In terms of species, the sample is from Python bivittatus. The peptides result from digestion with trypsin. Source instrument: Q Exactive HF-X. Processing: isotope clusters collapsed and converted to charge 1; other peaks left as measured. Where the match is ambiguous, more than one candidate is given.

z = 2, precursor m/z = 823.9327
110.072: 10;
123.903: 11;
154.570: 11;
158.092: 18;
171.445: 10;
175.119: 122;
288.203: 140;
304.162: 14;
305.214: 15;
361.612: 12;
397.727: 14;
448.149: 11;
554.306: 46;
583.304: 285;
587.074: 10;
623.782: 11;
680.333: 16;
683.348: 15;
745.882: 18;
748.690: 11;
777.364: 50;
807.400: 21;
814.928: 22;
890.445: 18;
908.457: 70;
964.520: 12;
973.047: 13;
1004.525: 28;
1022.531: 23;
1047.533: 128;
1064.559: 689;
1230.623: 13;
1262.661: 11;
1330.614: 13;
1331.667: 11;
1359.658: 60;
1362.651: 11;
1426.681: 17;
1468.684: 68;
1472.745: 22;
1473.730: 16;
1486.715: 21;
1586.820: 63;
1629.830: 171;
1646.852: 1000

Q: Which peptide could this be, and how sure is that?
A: (tmtpro)-YDPQREHELR
Assignment confidence: 99%

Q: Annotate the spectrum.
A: parent 1646.852; y8 1064.559; b2 583.304; y2 288.203; y8-NH3 1047.533; y1 175.119; b8 1359.658; int. PQREHE 777.364; y4 554.306; b9 1472.745; parent-H2O 2+ 814.928; y1-NH3 158.092; b8 2+ 680.333; intact tag 305.214; y5 683.348; b7 1230.623; b5 964.520; a8 1331.667; imm H 110.072

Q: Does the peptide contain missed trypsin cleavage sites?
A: 1 in total, after R5.

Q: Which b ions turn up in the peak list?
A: b2, b5, b7, b8 and b9.

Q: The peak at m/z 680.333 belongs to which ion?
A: The peak at m/z 680.333 is b8 2+: the first 8 residues (YDPQREHE), charge 2+.